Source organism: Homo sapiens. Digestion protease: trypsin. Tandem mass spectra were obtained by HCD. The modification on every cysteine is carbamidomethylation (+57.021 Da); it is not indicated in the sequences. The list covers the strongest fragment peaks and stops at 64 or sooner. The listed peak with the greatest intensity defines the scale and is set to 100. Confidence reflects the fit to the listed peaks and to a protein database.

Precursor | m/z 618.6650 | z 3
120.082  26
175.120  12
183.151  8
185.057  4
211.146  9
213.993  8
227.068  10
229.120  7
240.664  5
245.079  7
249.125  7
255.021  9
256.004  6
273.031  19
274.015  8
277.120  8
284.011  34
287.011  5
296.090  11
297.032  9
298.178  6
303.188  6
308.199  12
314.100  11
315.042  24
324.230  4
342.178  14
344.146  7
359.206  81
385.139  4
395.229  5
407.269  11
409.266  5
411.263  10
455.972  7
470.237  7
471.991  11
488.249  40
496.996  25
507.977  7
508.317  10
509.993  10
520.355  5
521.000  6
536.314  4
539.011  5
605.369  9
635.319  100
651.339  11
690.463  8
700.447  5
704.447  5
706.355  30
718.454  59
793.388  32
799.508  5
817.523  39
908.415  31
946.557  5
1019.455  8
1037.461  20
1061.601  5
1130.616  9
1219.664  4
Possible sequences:
  LPLSPPLVEDSAFEPSR (0.98)
Elemental formula: C84H132N20O27; Cleavages seen: 14 of 16; Source protein: Molybdopterin synthase catalytic subunit (MOCS2, O96007); Location: 17-33; Organism: Homo sapiens; Neutral mass: 1852.973 Da; Residues whose order the peaks leave open: L1-P2, P15-S16
Explained peaks:
* 120.082 = imm. F
* 175.120 = y1
* 183.151 = a2
* 211.146 = b2
* 227.068 = ED-H2O internal
* 229.120 = VE internal
* 245.079 = ED internal
* 249.125 = FE-CO internal
* 277.120 = FE internal
* 298.178 = PLS internal
* 308.199 = PPL internal
* 324.230 = b3
* 342.178 = y3-NH3
* 344.146 = VED internal
* 359.206 = y3
* 395.229 = PLSP internal
* 407.269 = PPLV internal
* 411.263 = b4
* 470.237 = y4-H2O
* 488.249 = y4
* 508.317 = b5
* 536.314 = PPLVE internal
* 605.369 = b6
* 635.319 = y5
* 651.339 = PPLVED internal
* 690.463 = a7
* 700.447 = b7-H2O
* 706.355 = y6
* 718.454 = b7
* 793.388 = y7
* 799.508 = b8-H2O
* 817.523 = b8
* 908.415 = y8
* 946.557 = b9
* 1019.455 = y9-H2O
* 1037.461 = y9
* 1061.601 = b10
* 1130.616 = b11-H2O
* 1219.664 = b12